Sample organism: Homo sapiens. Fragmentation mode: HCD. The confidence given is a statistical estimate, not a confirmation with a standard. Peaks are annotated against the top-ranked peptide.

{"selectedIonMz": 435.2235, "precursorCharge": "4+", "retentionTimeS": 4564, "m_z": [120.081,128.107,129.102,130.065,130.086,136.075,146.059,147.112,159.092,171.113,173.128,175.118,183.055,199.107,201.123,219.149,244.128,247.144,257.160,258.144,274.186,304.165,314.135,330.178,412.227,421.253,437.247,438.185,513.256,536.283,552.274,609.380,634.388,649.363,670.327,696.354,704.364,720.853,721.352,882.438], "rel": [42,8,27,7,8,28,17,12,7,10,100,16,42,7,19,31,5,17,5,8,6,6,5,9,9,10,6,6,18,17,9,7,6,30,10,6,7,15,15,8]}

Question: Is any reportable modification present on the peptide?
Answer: No modifications to list.

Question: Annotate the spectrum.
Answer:
mz,ion
120.081,immonium F
129.102,y1-H2O
130.086,y1-NH3
147.112,y1
159.092,immonium W
171.113,int(PT-CO)
173.128,a2
199.107,int(PT)
201.123,b2
244.128,int(DK)
257.160,y2-H2O
258.144,y2-NH3
314.135,int(PTD)
412.227,y3
513.256,y12 3+
670.327,y10 2+
696.354,y5
720.853,y11 2+
721.352,y11 2+ M+1
882.438,y6

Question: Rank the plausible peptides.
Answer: TVPTDVDKWFHHQK - secure

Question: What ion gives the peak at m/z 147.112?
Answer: Ion: y1. m/z: 147.112. Corresponds to the last residue (K), charge 1+.